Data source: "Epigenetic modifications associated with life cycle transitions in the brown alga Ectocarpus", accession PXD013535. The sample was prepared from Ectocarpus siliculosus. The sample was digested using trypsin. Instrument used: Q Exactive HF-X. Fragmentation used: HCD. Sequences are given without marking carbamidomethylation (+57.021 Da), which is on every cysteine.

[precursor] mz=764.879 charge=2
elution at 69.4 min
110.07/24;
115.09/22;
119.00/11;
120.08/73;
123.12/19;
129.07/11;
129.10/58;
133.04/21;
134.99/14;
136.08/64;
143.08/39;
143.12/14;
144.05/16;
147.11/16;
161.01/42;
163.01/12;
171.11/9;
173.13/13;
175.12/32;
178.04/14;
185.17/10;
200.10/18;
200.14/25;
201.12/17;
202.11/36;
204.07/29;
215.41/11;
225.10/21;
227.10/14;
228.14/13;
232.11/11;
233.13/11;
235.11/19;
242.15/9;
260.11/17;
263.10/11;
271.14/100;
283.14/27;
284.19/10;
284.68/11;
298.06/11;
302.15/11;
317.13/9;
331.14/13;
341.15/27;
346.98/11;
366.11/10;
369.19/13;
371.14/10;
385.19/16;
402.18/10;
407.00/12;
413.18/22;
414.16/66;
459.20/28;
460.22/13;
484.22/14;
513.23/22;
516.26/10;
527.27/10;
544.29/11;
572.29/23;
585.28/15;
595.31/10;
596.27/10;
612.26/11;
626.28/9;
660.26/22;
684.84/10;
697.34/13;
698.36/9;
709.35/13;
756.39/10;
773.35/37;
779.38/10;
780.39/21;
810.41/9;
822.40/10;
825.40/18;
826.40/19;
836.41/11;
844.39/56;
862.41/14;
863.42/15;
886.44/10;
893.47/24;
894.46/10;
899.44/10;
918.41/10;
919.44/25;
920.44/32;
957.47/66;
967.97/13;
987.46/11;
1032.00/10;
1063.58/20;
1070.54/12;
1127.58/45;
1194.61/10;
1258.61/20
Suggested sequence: AAQMGILALM[+15.9949]VHEE, probability 99%
Share of listed intensity explained: 36%
Bond coverage: 10 of 13
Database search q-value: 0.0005
Specificity: one end was not made by the enzyme
Order not shown by the fragments: H12-E14
Peak assignments: b3 at 271.14; y3 at 414.16; y8 at 957.47; y7 at 844.39; y10 at 1127.58; b2 at 143.08; y6 at 773.35; b5 at 459.20; y8-CH4SO at 893.47; imm H at 110.07; b6 at 572.29; y4 at 513.23; a2 at 115.09; y5 at 660.26; y7-CH4SO at 780.39; y10-CH4SO at 1063.58; y11 at 1258.61; y6-CH4SO at 709.35; int. AQM at 331.14; a6 at 544.29; int. MGI at 302.15; y12-H2O²⁺ at 684.84; b4 at 402.18; int. QMG at 317.13